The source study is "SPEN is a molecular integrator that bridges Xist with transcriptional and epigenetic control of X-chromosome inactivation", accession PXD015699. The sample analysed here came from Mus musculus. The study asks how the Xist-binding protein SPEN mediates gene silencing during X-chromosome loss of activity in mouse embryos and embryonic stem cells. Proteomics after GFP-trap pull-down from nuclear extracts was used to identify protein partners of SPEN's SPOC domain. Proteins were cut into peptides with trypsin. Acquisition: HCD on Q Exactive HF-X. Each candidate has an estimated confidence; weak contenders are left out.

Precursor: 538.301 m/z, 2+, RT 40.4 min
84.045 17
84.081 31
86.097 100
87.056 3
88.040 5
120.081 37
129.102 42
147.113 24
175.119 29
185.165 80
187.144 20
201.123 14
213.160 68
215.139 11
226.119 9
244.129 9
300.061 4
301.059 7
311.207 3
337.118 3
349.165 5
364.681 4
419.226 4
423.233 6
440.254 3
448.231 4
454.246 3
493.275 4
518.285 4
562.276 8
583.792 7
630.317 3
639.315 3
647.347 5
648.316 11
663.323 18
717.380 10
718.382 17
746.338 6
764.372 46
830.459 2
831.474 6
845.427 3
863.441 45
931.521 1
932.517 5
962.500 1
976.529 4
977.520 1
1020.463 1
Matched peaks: {"y1": 175.12, "y3": 349.17, "y4": 448.23, "y5": 562.28, "y6": 663.32, "y7": 764.37, "y8": 863.44, "y9": 976.53, "b2": 213.16, "y8-18": 845.43, "a2": 185.17, "internal VT": 201.12, "imm. L/I": 86.10, "imm. N": 87.06}
Putative IDs:
1) VLVTTNVCAR (0.99)
Modified residues: none
Formula: C45H82N14O14S
Theoretical neutral mass: 1074.5856 Da
Share of listed intensity explained: 56%
Cleavages seen: 8 of 9